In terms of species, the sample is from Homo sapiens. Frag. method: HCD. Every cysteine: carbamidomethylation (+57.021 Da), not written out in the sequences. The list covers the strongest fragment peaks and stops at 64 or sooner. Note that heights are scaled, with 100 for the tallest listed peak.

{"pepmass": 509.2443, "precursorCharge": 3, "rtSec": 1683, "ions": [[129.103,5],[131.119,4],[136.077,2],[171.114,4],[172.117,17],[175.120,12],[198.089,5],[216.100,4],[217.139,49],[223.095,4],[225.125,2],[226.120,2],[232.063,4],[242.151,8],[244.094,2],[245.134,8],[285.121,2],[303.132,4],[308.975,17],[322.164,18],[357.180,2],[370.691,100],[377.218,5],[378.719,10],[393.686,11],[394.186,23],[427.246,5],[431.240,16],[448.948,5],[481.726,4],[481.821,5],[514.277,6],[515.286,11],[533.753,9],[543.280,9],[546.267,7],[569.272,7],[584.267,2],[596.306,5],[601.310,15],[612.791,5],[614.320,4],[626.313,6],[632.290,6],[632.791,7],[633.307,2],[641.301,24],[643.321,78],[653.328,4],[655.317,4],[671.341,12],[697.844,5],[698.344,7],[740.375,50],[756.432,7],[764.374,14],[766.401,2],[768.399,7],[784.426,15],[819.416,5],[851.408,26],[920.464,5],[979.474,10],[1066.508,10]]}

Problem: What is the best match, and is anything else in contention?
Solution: MLGSASQSYSHTTR
Chance of being right: 99%

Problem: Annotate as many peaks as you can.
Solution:
217.139 → a2
851.408 → y7
641.301 → y12++
601.310 → y5
764.374 → y6
175.120 → y1
979.474 → y8
1066.508 → y9
533.753 → y9++
245.134 → b2
569.272 → y10++
698.344 → y13++ M+1
632.791 → y12-NH3++
632.290 → y12-H2O++
514.277 → y4
697.844 → y13++
198.089 → internal GSA-H2O
377.218 → y3
612.791 → y11++
216.100 → internal GSA
481.726 → y8-NH3++
303.132 → internal SQS
285.121 → internal SQS-H2O
136.077 → Imm-Y

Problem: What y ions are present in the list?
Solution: y1, y3, y4, y5, y6, y7, y8, y9, y10, y11, y12 and y13.